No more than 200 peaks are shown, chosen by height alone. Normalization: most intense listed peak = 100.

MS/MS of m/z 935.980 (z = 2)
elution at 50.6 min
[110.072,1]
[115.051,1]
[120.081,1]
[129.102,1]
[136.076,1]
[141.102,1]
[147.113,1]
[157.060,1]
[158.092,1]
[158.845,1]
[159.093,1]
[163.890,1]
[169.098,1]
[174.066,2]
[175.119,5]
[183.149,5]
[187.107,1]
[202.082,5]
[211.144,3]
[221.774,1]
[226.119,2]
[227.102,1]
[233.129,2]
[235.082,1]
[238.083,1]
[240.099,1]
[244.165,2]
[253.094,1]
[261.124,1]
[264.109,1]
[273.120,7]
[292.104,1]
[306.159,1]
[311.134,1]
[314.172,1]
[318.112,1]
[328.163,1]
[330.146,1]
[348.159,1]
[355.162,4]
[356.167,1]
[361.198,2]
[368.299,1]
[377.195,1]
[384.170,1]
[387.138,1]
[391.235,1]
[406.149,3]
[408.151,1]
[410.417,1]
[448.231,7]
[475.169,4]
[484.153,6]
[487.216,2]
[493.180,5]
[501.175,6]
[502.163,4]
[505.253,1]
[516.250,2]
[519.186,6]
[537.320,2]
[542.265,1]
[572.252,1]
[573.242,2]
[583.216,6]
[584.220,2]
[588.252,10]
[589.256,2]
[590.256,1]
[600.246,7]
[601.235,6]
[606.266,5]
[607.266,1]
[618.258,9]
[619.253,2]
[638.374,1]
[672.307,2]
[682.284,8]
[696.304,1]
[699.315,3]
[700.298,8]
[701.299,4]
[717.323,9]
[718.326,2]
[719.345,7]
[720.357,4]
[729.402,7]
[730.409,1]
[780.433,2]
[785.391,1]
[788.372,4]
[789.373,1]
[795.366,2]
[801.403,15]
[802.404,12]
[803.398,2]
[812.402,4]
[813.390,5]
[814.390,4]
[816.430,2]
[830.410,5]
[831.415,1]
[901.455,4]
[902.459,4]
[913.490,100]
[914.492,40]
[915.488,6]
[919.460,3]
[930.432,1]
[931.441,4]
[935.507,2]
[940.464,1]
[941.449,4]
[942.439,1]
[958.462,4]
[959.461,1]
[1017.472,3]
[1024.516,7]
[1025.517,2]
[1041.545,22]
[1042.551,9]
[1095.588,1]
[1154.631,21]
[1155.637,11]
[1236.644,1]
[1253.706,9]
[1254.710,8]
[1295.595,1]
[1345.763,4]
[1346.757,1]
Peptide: SNAMDVVLQPSPALSWR, probability 99%
Modified residues: none; Molecular formula: C82H131N23O25S; Monoisotopic mass: 1869.9407 Da; Cleavages seen: 12 of 16; Source protein: Lysosomal alpha-glucosidase (GAA, P10253); Protein positions: 315-331; Species: Homo sapiens; Neutral mass: 1869.945 Da; Order not shown by the fragments: S1-N2, M4-D5, P12-L14
Ions assigned: 175.119 y1 +R, 361.198 y2 +W, 448.231 y3 +S, 729.402 y6 +PAL, 816.430 y7 +S, 913.490 y8 +P, 1041.545 y9 +Q, 1154.631 y10 +L, 1253.706 y11 +V, 202.082 b2 +SN, 273.120 b3 +A, 519.186 b5 +MD, 618.258 b6 +V, 717.323 b7 +V, 830.410 b8 +L, 958.462 b9 +Q, 158.092 y1-NH3, 1024.516 y9-NH3, 387.138 b4-NH3, 501.175 b5-H2O, 502.163 b5-NH3, 600.246 b6-H2O, 601.235 b6-NH3, 699.315 b7-H2O, 700.298 b7-NH3, 812.402 b8-H2O, 813.390 b8-NH3, 940.464 b9-H2O, 941.449 b9-NH3, 590.256 a6, 141.102 internal-PA-CO, 169.098 internal-PA, 226.119 internal-QP, 314.172 internal-DVV, 318.112 internal-AMD, 159.093 W immonium, 701.299 b7-NH3 isotope, 718.326 b7 isotope, 730.409 y6 isotope, 814.390 b8-NH3 isotope, 831.415 b8 isotope, 914.492 y8 isotope, 915.488 y8 2nd isotope, 959.461 b9 isotope, 1025.517 y9-NH3 isotope, 1042.551 y9 isotope, 1155.637 y10 isotope, 1254.710 y11 isotope

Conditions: Source organism: Homo sapiens. Fragmentation was done with HCD.